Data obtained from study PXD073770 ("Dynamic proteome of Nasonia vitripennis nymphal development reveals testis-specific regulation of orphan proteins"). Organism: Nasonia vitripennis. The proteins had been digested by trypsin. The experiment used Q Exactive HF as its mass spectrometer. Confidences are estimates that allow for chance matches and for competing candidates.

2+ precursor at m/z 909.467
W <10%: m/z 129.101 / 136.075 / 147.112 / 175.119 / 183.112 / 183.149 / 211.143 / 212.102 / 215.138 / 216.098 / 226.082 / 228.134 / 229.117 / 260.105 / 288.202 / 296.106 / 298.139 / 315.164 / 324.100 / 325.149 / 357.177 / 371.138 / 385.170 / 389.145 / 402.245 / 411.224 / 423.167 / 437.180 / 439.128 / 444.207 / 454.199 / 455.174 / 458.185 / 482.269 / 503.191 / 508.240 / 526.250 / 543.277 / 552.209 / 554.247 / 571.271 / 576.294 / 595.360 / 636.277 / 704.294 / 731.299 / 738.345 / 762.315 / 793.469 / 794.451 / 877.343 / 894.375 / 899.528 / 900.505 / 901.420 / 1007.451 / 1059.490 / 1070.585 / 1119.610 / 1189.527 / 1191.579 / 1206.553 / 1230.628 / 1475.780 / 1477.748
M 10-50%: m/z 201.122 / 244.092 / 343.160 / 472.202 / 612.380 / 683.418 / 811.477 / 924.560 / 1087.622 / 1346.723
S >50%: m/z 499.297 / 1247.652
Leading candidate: DLNEVC(cam)YLQALPNLR (confidence 0.99)
Modified residues: carbamidomethylation on C6
Formula: C79H128N22O25S
Theoretical neutral mass: 1816.9142 Da
Share of listed intensity explained: 88%
Protein: Protein tilB homolog (100118264, A0A7M7LJ51)
Protein positions: 77-91
Fragment assignments: {"y1": 175.119, "y2": 288.202, "y3": 402.245, "y4": 499.297, "y5": 612.380, "y6": 683.418, "y7": 811.477, "y8": 924.560, "y9": 1087.622, "y10": 1247.652, "y11": 1346.723, "b2": 229.117, "b3": 343.160, "b4": 472.202, "b5": 571.271, "b6": 731.299, "b8": 1007.451, "b10": 1206.553, "y4-NH3": 482.269, "y5-NH3": 595.360, "y7-NH3": 794.451, "y10-NH3": 1230.628, "b3-H2O": 325.149, "b4-NH3": 455.174, "b5-NH3": 554.247, "b7-NH3": 877.343, "b10-NH3": 1189.527, "a2": 201.122, "a3": 315.164, "a4": 444.207, "a5": 543.277, "int. LP-CO": 183.149, "int. LP": 211.143, "int. PN": 212.102, "int. NE-CO": 216.098, "int. NE-H2O": 226.082, "int. LN": 228.134, "int. NE": 244.092, "int. VC(cam)": 260.105, "int. C(cam)Y-CO": 296.106, "int. C(cam)Y": 324.100, "int. LNE": 357.177, "int. EVC(cam)-H2O": 371.138, "int. EVC(cam)": 389.145, "int. VC(cam)Y": 423.167, "int. NEVC(cam)": 503.191, "int. EVC(cam)Y": 552.209, "imm(Y)": 136.075}